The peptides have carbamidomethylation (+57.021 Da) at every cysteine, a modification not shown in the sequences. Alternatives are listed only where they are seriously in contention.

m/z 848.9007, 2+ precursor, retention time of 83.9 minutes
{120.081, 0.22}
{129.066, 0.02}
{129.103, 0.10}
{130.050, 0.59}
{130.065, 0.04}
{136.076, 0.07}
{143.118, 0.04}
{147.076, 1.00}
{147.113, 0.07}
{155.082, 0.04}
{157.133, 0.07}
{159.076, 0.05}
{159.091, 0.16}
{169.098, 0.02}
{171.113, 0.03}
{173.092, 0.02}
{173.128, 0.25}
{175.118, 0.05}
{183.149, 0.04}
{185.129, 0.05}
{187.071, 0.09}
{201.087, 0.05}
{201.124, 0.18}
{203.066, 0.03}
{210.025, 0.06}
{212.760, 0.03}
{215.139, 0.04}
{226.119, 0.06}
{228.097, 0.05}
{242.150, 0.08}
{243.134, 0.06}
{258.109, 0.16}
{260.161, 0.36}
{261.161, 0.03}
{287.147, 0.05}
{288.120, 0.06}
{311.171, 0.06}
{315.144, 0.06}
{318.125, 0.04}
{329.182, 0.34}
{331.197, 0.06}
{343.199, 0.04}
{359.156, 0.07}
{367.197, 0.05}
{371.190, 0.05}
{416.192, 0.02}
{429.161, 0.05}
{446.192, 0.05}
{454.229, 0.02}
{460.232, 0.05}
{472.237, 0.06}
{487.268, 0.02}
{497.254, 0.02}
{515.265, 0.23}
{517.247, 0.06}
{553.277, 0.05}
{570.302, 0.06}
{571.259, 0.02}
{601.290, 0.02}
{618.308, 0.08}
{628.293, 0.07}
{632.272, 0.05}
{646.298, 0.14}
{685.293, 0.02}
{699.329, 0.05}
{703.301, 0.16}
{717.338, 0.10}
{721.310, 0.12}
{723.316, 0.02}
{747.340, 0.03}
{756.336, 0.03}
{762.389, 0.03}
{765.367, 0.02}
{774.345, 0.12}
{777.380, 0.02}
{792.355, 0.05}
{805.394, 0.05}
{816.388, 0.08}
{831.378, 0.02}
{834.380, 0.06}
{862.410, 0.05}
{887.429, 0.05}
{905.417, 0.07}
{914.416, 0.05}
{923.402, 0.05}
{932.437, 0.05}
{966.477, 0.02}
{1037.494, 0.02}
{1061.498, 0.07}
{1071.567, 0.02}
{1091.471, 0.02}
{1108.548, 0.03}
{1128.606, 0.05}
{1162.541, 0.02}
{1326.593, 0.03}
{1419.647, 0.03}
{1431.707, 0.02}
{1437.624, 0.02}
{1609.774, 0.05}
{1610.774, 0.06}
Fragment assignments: 120.081 [Imm-F]; 129.066 [y1-H2O]; 130.050 [y1-NH3]; 147.076 [y1]; 157.133 [internal-AL-CO]; 159.076 [internal-GT]; 159.091 [Imm-W]; 173.092 [internal-EA-CO]; 173.128 [a2]; 185.129 [internal-AL]; 187.071 [internal-GE]; 201.087 [internal-EA]; 201.124 [b2]; 242.150 [y2-H2O]; 243.134 [y2-NH3]; 258.109 [internal-GEA]; 260.161 [y2]; 287.147 [internal-QW-CO]; 288.120 [internal-TGE]; 311.171 [b3-H2O]; 315.144 [internal-QW]; 318.125 [internal-WM]; 329.182 [b3]; 331.197 [y3]; 359.156 [internal-TGEA]; 371.190 [internal-GEAL]; 460.232 [y4]; 487.268 [a4]; 497.254 [b4-H2O]; 515.265 [b4]; 601.290 [y6-NH3]; 618.308 [y6]; 628.293 [b5-H2O]; 646.298 [b5]; 699.329 [b6-H2O]; 717.338 [b6]; 756.336 [b7-H2O]; 765.367 [y7]; 774.345 [b7]; 831.378 [b8]; 914.416 [b9-H2O]; 932.437 [b9]; 1061.498 [b10-H2O]; 1162.541 [b11-H2O]; 1419.647 [b14-H2O]; 1437.624 [b14]; 1609.774 [y15]; 1610.774 [y15 iso1]
First choice: SLQWMAGGTFTGEALQ - very strong
Molecular formula: C75H113N19O24S
Precursor error: -3.4 ppm
Intensity explained: 70%
Source protein: Collagen alpha-1(VI) chain (COL6A1, P12109)
Organism: Homo sapiens
Order taken from the database: T11-G12

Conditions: Species sampled: Homo sapiens. Which fragmentation method? HCD.